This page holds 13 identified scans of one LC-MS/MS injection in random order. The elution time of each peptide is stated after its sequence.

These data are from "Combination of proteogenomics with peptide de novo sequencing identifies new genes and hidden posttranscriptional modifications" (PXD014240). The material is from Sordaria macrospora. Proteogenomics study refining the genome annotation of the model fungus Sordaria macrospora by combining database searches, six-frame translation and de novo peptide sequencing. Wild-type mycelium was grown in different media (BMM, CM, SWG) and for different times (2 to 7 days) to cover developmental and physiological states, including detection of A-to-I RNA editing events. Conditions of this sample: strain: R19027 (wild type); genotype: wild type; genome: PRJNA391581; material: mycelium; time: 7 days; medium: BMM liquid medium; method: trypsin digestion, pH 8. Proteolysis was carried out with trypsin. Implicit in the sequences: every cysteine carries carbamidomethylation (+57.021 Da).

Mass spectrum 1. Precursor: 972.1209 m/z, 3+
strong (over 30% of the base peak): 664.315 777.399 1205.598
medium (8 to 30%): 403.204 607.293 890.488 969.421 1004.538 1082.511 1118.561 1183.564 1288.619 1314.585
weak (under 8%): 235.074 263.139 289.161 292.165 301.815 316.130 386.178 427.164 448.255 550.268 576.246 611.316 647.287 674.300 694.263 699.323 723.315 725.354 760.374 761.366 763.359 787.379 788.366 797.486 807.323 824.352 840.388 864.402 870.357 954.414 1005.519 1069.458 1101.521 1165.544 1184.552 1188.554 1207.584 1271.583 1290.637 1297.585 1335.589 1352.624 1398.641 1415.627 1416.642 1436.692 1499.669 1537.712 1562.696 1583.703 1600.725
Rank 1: VGYKYNDELTMTFM[+15.9949]SNNLIGGFNNR
Probability correct: 0.99
Fragment annotation: 235.074 (int M[+15.9949]S) | 289.161 (y2) | 292.165 (a3) | 386.178 (y3-NH3) | 403.204 (y3) | 448.255 (b4) | 550.268 (y4) | 607.293 (y5) | 611.316 (b5) | 647.287 (y6-NH3) | 664.315 (y6) | 699.323 (b12-H2O++) | 725.354 (b6) | 760.374 (y7-NH3) | 777.399 (y7) | 840.388 (b7) | 890.488 (y8) | 969.421 (b8) | 1004.538 (y9) | 1082.511 (b9) | 1118.561 (y10) | 1165.544 (b10-H2O) | 1183.564 (b10) | 1188.554 (y11-NH3) | 1205.598 (y11) | 1297.585 (b11-NH3) | 1314.585 (b11) | 1335.589 (y12-NH3) | 1352.624 (y12) | 1398.641 (b12-NH3) | 1415.627 (b12) | 1416.642 (b12 M+1) | 1562.696 (b13) | 1583.703 (y14-NH3) | 1600.725 (y14)
Retention time: 72.0 min

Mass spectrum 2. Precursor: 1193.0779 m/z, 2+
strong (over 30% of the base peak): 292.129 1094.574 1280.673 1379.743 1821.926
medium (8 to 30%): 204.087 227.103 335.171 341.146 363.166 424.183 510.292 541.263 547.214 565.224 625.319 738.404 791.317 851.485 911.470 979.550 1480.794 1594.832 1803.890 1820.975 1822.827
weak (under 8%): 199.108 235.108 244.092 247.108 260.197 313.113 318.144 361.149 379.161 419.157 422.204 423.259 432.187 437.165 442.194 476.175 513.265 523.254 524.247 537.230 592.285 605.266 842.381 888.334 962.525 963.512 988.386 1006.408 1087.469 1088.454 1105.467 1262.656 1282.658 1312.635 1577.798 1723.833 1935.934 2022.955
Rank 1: AGYASDPENTVSVDQLLDSYIK
Probability correct: 0.99
Fragment annotation: 199.108 (int PE-CO) | 227.103 (int PE) | 235.108 (int YA) | 244.092 (int EN) | 260.197 (y2) | 292.129 (b3) | 335.171 (a4) | 341.146 (int PEN) | 363.166 (b4) | 379.161 (int GYAS) | 423.259 (y3) | 432.187 (b5-H2O) | 437.165 (int YASD) | 442.194 (int PENT) | 510.292 (y4) | 537.230 (a6) | 541.263 (int PENTV) | 547.214 (b6-H2O) | 565.224 (b6) | 625.319 (y5) | 738.404 (y6) | 791.317 (b8) | 851.485 (y7) | 888.334 (b9-NH3) | 962.525 (y8-NH3) | 979.550 (y8) | 1006.408 (b10) | 1087.469 (b11-H2O) | 1088.454 (b11-NH3) | 1094.574 (y9) | 1262.656 (y11-H2O) | 1280.673 (y11) | 1379.743 (y12) | 1480.794 (y13) | 1577.798 (y14-NH3) | 1594.832 (y14) | 1803.890 (y16-NH3)
Retention time: 86.8 min

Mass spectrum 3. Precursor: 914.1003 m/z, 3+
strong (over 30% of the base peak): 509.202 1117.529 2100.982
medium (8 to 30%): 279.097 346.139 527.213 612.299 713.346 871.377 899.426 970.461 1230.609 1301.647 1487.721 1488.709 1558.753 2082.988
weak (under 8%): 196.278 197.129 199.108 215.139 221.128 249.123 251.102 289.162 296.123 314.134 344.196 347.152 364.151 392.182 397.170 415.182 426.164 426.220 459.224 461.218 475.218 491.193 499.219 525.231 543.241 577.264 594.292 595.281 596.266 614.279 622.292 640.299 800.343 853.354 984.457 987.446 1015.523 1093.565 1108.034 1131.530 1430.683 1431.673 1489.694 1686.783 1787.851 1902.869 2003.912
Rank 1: YDFTIPTDTQAGEAIFAWTWHNR
Probability correct: 0.99
Fragment annotation: 197.129 (int TI-H2O) | 199.108 (int PT) | 215.139 (int TI) | 221.128 (int FT-CO) | 249.123 (int FT) | 251.102 (a2) | 279.097 (b2) | 289.162 (y2) | 296.123 (int PTD-H2O) | 314.134 (int PTD) | 346.139 (int DFT-H2O) | 364.151 (int DFT) | 415.182 (int PTDT) | 426.164 (b3) | 426.220 (y3) | 499.219 (a4) | 509.202 (b4-H2O) | 527.213 (b4) | 543.241 (int PTDTQ) | 594.292 (y4-H2O) | 612.299 (y4) | 614.279 (int PTDTQA) | 622.292 (b5-H2O) | 640.299 (b5) | 713.346 (y5) | 899.426 (y6) | 970.461 (y7) | 1117.529 (y8) | 1230.609 (y9) | 1301.647 (y10) | 1430.683 (y11) | 1487.721 (y12) | 1558.753 (y13) | 1787.851 (y15) | 1902.869 (y16) | 2003.912 (y17) | 2082.988 (y18-H2O) | 2100.982 (y18)
Retention time: 93.7 min

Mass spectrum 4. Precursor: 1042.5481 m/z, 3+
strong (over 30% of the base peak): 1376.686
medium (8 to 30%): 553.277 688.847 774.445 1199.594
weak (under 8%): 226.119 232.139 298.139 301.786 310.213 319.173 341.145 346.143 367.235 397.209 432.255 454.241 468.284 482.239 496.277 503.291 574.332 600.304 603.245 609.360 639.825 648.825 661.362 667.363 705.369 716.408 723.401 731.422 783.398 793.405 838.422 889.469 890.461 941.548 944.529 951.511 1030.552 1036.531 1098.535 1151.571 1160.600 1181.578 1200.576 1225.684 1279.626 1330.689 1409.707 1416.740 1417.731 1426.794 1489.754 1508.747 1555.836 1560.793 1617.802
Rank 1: APEVVLNDLM[+15.9949]TPLVGALPQDFDLSAALSGR
Probability correct: 0.99
Fragment annotation: 226.119 (int PQ) | 232.139 (y2) | 298.139 (b3) | 310.213 (int PLV) | 319.173 (y3) | 341.145 (int PQD) | 346.143 (int M[+15.9949]TP) | 367.235 (int PLVG) | 397.209 (b4) | 432.255 (y4) | 496.277 (b5) | 503.291 (y5) | 574.332 (y6) | 609.360 (b6) | 661.362 (y7) | 688.847 (y13++) | 723.401 (b7) | 774.445 (y8) | 838.422 (b8) | 889.469 (y9) | 951.511 (b9) | 1036.531 (y10) | 1098.535 (b10) | 1151.571 (y11) | 1181.578 (b11-H2O) | 1199.594 (b11) | 1279.626 (y12) | 1376.686 (y13) | 1409.707 (b13) | 1489.754 (y14) | 1560.793 (y15) | 1617.802 (y16)
Retention time: 114.3 min

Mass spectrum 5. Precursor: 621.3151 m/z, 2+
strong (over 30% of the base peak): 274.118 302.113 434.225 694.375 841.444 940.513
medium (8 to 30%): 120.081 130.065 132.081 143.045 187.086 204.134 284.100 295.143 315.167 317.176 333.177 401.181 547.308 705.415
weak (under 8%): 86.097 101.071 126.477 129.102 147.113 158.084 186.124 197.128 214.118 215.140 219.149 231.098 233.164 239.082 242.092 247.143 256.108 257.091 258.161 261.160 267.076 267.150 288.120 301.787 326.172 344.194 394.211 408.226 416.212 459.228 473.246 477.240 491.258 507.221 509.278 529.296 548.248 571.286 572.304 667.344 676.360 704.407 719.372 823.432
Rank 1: DWVFFLTEGK
Probability correct: 0.99
Fragment annotation: 86.097 (immonium L/I) | 120.081 (immonium F) | 129.102 (y1-H2O) | 147.113 (y1) | 186.124 (y2-H2O) | 197.128 (int LT-H2O) | 204.134 (y2) | 215.140 (int LT) | 219.149 (int VF-CO) | 231.098 (int TE) | 233.164 (int FL-CO) | 247.143 (int VF) | 261.160 (int FL) | 267.150 (int FF-CO) | 274.118 (a2) | 284.100 (b2-H2O) | 288.120 (int TEG) | 295.143 (int FF) | 302.113 (b2) | 315.167 (y3-H2O) | 333.177 (y3) | 394.211 (int VFF) | 401.181 (b3) | 408.226 (int FFL) | 416.212 (y4-H2O) | 434.225 (y4) | 509.278 (int FFLT) | 529.296 (y5-H2O) | 547.308 (y5) | 548.248 (b4) | 676.360 (y6-H2O) | 694.375 (y6) | 823.432 (y7-H2O) | 841.444 (y7) | 940.513 (y8)
Retention time: 90.0 min

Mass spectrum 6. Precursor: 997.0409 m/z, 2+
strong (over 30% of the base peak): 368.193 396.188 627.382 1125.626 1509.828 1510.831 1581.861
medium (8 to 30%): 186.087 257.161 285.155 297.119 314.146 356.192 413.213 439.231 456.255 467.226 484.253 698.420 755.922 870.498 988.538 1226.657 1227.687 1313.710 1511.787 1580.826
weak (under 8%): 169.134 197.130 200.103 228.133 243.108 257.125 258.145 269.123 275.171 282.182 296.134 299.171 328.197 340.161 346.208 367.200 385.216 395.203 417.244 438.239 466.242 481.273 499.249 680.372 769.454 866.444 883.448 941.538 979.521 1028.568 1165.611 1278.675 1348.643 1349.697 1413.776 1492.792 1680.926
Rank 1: QGGAVAPVSTPSATAAPIAAQK
Probability correct: 0.99
Fragment annotation: 169.134 (int PV-CO) | 186.087 (b2) | 197.130 (int PV) | 200.103 (int AQ) | 228.133 (int GAV) | 243.108 (b3) | 257.161 (y2-H2O) | 258.145 (y2-NH3) | 275.171 (y2) | 282.182 (int API) | 285.155 (int GGAV) | 296.134 (b4-H2O) | 297.119 (b4-NH3) | 299.171 (int GAVA) | 314.146 (b4) | 328.197 (y3-H2O) | 346.208 (y3) | 385.216 (a5) | 395.203 (b5-H2O) | 396.188 (b5-NH3) | 413.213 (b5) | 417.244 (y4) | 456.255 (a6) | 466.242 (b6-H2O) | 467.226 (b6-NH3) | 481.273 (int PIAAQ) | 484.253 (b6) | 499.249 (int PSATAA) | 627.382 (y6) | 680.372 (b8) | 698.420 (y7) | 769.454 (y8) | 870.498 (y9) | 941.538 (y10) | 1028.568 (y11) | 1125.626 (y12) | 1313.710 (y14) | 1492.792 (y16-NH3) | 1509.828 (y16) | 1510.831 (y16 M+1)
Retention time: 43.7 min

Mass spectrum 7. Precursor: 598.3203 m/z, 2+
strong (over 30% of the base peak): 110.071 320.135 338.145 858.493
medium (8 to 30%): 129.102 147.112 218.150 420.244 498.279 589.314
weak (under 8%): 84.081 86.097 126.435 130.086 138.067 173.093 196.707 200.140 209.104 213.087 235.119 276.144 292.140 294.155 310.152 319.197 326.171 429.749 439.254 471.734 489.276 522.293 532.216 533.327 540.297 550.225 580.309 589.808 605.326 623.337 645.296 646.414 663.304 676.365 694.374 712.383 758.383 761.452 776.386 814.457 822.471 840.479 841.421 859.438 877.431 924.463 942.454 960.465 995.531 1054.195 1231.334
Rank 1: EAHPDILTTAK
Probability correct: 0.99
Fragment annotation: 84.081 (immonium K-NH3) | 86.097 (immonium L/I) | 110.071 (immonium H) | 129.102 (y1-H2O) | 130.086 (y1-NH3) | 147.112 (y1) | 173.093 (a2) | 200.140 (y2-H2O) | 209.104 (int AH) | 213.087 (int PD) | 218.150 (y2) | 235.119 (int HP) | 310.152 (a3) | 319.197 (y3) | 320.135 (b3-H2O) | 326.171 (int PDI) | 338.145 (b3) | 420.244 (y4) | 429.749 (y8++) | 439.254 (int PDIL) | 489.276 (y9-H2O++) | 498.279 (y9++) | 532.216 (b5-H2O) | 533.327 (y5) | 550.225 (b5) | 589.314 (precursor-H2O++) | 589.808 (precursor-NH3++) | 645.296 (b6-H2O) | 646.414 (y6) | 663.304 (b6) | 758.383 (b7-H2O) | 776.386 (b7) | 840.479 (y8-H2O) | 858.493 (y8) | 859.438 (b8-H2O) | 877.431 (b8) | 960.465 (b9-H2O)
Retention time: 18.8 min

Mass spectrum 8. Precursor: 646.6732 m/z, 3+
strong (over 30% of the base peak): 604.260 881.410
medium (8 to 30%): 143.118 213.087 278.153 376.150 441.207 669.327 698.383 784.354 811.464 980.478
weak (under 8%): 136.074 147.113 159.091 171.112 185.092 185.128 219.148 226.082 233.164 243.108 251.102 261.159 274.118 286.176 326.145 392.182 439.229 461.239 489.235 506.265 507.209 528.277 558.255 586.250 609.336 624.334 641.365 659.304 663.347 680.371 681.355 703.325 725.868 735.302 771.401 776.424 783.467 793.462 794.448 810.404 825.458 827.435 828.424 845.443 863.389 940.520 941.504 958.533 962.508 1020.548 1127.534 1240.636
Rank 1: GINQTLALFVPDYLDMK
Probability correct: 0.99
Fragment annotation: 136.074 (immonium Y) | 143.118 (a2) | 147.113 (y1) | 171.112 (b2) | 185.092 (int PD-CO) | 185.128 (int LA) | 213.087 (int PD) | 233.164 (int LF-CO) | 243.108 (int NQ) | 261.159 (int LF) | 278.153 (y2) | 286.176 (int TLA) | 376.150 (y3-NH3) | 392.182 (int DYL) | 441.207 (y7++) | 489.235 (y4-NH3) | 506.265 (y4) | 507.209 (int DYLD) | 604.260 (int PDYLD) | 609.336 (b6-H2O) | 669.327 (y5) | 680.371 (b7-H2O) | 681.355 (b7-NH3) | 698.383 (b7) | 735.302 (int PDYLDM) | 783.467 (a8) | 784.354 (y6) | 793.462 (b8-H2O) | 794.448 (b8-NH3) | 811.464 (b8) | 827.435 (y14++) | 863.389 (y7-H2O) | 881.410 (y7) | 940.520 (b9-H2O) | 941.504 (b9-NH3) | 958.533 (b9) | 980.478 (y8) | 1127.534 (y9) | 1240.636 (y10)
Retention time: 100.1 min

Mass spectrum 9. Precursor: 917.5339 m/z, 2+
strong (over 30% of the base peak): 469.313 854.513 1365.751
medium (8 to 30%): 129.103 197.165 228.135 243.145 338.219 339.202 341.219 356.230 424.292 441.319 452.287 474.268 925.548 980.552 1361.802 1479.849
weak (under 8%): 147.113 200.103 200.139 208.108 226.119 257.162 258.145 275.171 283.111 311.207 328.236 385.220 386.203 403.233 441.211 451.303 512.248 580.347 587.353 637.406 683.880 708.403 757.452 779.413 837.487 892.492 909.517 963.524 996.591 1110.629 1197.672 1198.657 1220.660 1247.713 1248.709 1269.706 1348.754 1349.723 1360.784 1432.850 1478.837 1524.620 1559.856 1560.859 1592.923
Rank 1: KNILPASNAAPGLIAQQK
Probability correct: 0.99
Fragment annotation: 129.103 (y1-H2O) | 147.113 (y1) | 200.103 (int AQ) | 200.139 (int NI-CO) | 226.119 (b2-NH3) | 228.135 (int NI) | 243.145 (b2) | 257.162 (y2-H2O) | 258.145 (y2-NH3) | 275.171 (y2) | 328.236 (a3) | 338.219 (b3-H2O) | 339.202 (b3-NH3) | 341.219 (int NIL) | 356.230 (b3) | 385.220 (y3-H2O) | 386.203 (y3-NH3) | 403.233 (y3) | 441.211 (int PASNA) | 441.319 (a4) | 451.303 (b4-H2O) | 452.287 (b4-NH3) | 469.313 (b4) | 474.268 (y4) | 512.248 (int PASNAA) | 580.347 (int PGLIAQ) | 587.353 (y5) | 637.406 (b6) | 757.452 (y7) | 837.487 (y8-NH3) | 854.513 (y8) | 892.492 (b9-NH3) | 909.517 (b9) | 925.548 (y9) | 963.524 (b10-NH3) | 980.552 (b10) | 996.591 (y10) | 1110.629 (y11) | 1197.672 (y12) | 1247.713 (b13) | 1365.751 (y14) | 1478.837 (y15)
Retention time: 41.3 min

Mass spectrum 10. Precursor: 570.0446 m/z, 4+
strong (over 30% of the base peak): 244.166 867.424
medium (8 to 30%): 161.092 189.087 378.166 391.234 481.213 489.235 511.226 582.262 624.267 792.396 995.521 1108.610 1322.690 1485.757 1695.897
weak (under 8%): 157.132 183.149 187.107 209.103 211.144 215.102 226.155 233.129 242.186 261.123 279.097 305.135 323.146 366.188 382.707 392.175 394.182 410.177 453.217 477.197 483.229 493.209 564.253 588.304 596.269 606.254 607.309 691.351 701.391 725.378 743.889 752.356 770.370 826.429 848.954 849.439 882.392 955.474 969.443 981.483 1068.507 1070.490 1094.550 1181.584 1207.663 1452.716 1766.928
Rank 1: TSGQHAPLYDVLKPYSEFPK
Probability correct: 0.99
Fragment annotation: 161.092 (a2) | 183.149 (int PL-CO) | 187.107 (int DV-CO) | 189.087 (b2) | 209.103 (int HA) | 211.144 (int PL) | 215.102 (int DV) | 226.155 (y2-H2O) | 233.129 (int PY-CO) | 242.186 (int LK) | 244.166 (y2) | 261.123 (int PY) | 279.097 (int YD) | 323.146 (int GQH) | 378.166 (int YDV) | 391.234 (y3) | 394.182 (int GQHA) | 410.177 (int SGQH) | 477.197 (int PYSE) | 483.229 (a5) | 489.235 (int PLYD) | 493.209 (b5-H2O) | 511.226 (b5) | 564.253 (b6-H2O) | 582.262 (b6) | 588.304 (int PLYDV) | 607.309 (y5) | 624.267 (int PYSEF) | 701.391 (int PLYDVL) | 752.356 (y6-H2O) | 770.370 (y6) | 792.396 (b8) | 867.424 (y7) | 995.521 (y8) | 1070.490 (b10) | 1108.610 (y9) | 1207.663 (y10) | 1322.690 (y11) | 1485.757 (y12) | 1695.897 (y14) | 1766.928 (y15)
Retention time: 56.7 min

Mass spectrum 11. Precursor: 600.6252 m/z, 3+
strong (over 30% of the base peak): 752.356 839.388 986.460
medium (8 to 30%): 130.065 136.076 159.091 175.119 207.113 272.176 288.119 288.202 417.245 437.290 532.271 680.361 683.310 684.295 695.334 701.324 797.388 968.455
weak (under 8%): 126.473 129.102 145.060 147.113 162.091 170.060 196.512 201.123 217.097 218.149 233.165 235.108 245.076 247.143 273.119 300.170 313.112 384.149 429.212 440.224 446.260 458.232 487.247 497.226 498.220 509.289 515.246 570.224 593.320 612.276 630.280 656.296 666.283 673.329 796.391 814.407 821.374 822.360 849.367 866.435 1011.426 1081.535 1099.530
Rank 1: WLENSAIFSGYDEIR
Probability correct: 0.99
Fragment annotation: 136.076 (immonium Y) | 145.060 (int SG) | 159.091 (immonium W) | 175.119 (y1) | 207.113 (int FS-CO) | 217.097 (int FS-H2O) | 235.108 (int FS) | 245.076 (int DE) | 272.176 (a2) | 273.119 (int NSA) | 288.202 (y2) | 300.170 (b2) | 417.245 (y3) | 429.212 (b3) | 515.246 (y4-NH3) | 532.271 (y4) | 612.276 (b5-H2O) | 673.329 (a6) | 683.310 (b6-H2O) | 684.295 (b6-NH3) | 695.334 (y5) | 701.324 (b6) | 752.356 (y6) | 796.391 (b7-H2O) | 797.388 (b7-NH3) | 814.407 (b7) | 821.374 (y7-H2O) | 822.360 (y7-NH3) | 839.388 (y7) | 986.460 (y8) | 1081.535 (y9-H2O) | 1099.530 (y9)
Retention time: 74.3 min

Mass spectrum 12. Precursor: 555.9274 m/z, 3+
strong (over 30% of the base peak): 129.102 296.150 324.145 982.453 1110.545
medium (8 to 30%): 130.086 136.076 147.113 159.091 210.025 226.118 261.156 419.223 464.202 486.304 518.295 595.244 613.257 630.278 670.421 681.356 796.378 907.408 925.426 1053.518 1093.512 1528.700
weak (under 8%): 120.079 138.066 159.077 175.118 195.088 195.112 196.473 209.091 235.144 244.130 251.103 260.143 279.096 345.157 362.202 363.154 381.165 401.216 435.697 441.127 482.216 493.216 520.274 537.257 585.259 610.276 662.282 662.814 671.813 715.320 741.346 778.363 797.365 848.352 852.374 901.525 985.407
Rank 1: HWGTMKEDYVGTNK
Probability correct: 0.99
Fragment annotation: 129.102 (y1-H2O) | 130.086 (y1-NH3) | 136.076 (immonium Y) | 147.113 (y1) | 159.077 (int GT) | 159.091 (immonium W) | 244.130 (y2-NH3) | 251.103 (int DY-CO) | 260.143 (int MK) | 261.156 (y2) | 279.096 (int DY) | 296.150 (a2) | 324.145 (b2) | 345.157 (int WGT) | 362.202 (y3) | 363.154 (b3-H2O) | 381.165 (b3) | 401.216 (y4-H2O) | 419.223 (y4) | 435.697 (b7++) | 464.202 (b4-H2O) | 482.216 (b4) | 493.216 (b8++) | 518.295 (y5) | 585.259 (a5) | 595.244 (b5-H2O) | 613.257 (b5) | 662.814 (y12-H2O++) | 671.813 (y12++) | 681.356 (y6) | 741.346 (b6) | 778.363 (y7-H2O) | 796.378 (y7) | 852.374 (b7-H2O) | 907.408 (y8-H2O) | 925.426 (y8) | 985.407 (b8) | 1053.518 (y9) | 1528.700 (y13)
Retention time: 18.0 min

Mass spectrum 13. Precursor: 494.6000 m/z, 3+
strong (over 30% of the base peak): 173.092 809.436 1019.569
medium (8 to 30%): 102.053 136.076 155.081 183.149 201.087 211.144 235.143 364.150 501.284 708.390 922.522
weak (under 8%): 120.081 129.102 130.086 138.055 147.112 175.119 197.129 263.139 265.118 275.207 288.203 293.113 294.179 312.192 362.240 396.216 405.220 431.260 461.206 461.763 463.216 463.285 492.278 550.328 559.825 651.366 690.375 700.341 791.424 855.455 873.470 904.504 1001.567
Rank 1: AEYVPLTGTSTSKK
Probability correct: 0.99
Fragment annotation: 129.102 (y1-H2O) | 130.086 (y1-NH3) | 136.076 (immonium Y) | 147.112 (y1) | 173.092 (a2) | 183.149 (int PL-CO) | 197.129 (int VP) | 201.087 (b2) | 211.144 (int PL) | 235.143 (int YV-CO) | 263.139 (int YV) | 265.118 (int EY-CO) | 275.207 (y2) | 293.113 (int EY) | 294.179 (int PLT-H2O) | 312.192 (int PLT) | 362.240 (y3) | 364.150 (b3) | 396.216 (y8-H2O++) | 405.220 (y8++) | 461.763 (y9++) | 463.216 (b4) | 463.285 (y4) | 501.284 (y10-H2O++) | 559.825 (y11++) | 651.366 (y6) | 690.375 (y7-H2O) | 708.390 (y7) | 791.424 (y8-H2O) | 809.436 (y8) | 904.504 (y9-H2O) | 922.522 (y9) | 1001.567 (y10-H2O) | 1019.569 (y10)
Retention time: 20.3 min